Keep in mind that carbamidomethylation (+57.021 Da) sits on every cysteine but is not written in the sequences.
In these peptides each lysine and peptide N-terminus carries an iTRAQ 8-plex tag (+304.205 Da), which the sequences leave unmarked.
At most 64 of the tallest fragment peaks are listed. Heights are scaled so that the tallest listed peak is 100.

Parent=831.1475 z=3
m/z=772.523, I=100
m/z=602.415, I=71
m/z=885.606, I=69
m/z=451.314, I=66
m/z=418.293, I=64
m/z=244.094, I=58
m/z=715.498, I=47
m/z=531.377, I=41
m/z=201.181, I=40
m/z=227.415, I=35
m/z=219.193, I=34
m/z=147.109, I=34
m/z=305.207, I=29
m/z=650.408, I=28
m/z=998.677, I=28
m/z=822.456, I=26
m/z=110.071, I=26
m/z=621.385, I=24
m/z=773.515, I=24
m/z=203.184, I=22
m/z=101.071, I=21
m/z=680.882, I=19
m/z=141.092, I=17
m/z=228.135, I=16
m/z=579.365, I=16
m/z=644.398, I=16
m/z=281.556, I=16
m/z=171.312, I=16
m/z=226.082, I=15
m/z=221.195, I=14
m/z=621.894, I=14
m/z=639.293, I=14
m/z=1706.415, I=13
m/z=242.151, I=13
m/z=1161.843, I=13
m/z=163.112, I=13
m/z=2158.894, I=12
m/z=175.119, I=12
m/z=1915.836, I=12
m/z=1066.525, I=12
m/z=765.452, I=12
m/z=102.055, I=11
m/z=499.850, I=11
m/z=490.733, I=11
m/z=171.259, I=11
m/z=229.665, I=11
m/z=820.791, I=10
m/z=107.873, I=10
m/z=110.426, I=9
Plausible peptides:
1. ILAIGLINEALDEGDAQK [0.99]
Formula: C96[13C]14H187N27[15N]2O35 | Calculated mass: 2490.4155 Da | Error: +2.1 ppm | Bond coverage: 12 of 17 | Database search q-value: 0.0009 | Observed mass: 2490.421 Da
What each peak is: imm. Q (101.071), imm. E (102.055), b1+ (418.293), y1+ (451.314), b2+ (531.377), y2+ (579.365), b3+ (602.415), y3+ (650.408), b4+ (715.498), b5+ (772.523), y5+ (822.456), b6+ (885.606), b7+ (998.677), y7+ (1066.525)

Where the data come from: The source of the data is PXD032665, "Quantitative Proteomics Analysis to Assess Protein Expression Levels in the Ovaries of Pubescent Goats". The analysed material came from Capra hircus. Experimental condition: strain: Anhui white goat; material: ovary; itraq mix: prepubertal and pubertal ovaries. Cleaved with trypsin. Instrument | Q Exactive HF.